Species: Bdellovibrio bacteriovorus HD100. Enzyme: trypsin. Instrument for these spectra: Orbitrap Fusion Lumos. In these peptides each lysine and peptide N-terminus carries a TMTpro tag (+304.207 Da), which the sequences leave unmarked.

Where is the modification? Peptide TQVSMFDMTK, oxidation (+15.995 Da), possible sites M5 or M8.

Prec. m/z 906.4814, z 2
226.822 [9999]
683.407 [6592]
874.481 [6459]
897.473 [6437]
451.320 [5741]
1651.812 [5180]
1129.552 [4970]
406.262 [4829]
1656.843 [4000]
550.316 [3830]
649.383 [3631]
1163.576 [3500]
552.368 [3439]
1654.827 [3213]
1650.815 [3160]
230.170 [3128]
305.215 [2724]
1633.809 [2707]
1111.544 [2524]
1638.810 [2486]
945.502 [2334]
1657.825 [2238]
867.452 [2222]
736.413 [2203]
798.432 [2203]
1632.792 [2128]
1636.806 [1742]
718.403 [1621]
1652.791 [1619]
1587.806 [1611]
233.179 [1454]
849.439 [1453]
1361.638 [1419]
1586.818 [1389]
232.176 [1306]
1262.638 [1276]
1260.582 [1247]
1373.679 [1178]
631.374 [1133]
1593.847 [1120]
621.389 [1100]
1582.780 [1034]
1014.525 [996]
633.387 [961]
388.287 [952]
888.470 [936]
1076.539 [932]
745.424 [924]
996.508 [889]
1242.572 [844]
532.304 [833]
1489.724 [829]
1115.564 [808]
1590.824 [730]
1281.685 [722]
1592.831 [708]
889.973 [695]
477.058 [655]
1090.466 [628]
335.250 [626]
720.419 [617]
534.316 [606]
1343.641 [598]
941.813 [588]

M5 bears the modification, and the peptide is TQVSM[Oxidation]FDMTK. Judged by y3 at 683.407, y5 at 945.502 and b7 at 1129.552, the fit is to M5 and not to M8.

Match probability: 99%
Ion assignments:
mz,ion
305.215,tag ion
406.262,b1
451.320,y1
534.316,b2
552.368,y2
633.387,b3
683.407,y3
720.419,b4
798.432,y4
849.439,b5-H2O
867.452,b5
874.481,p-CH4SO++
897.473,p-H2O++
945.502,y5
996.508,b6-H2O
1014.525,b6
1111.544,b7-H2O
1115.564,y7-CH4SO
1129.552,b7
1242.572,b8-H2O
1260.582,b8
1343.641,b9-H2O
1361.638,b9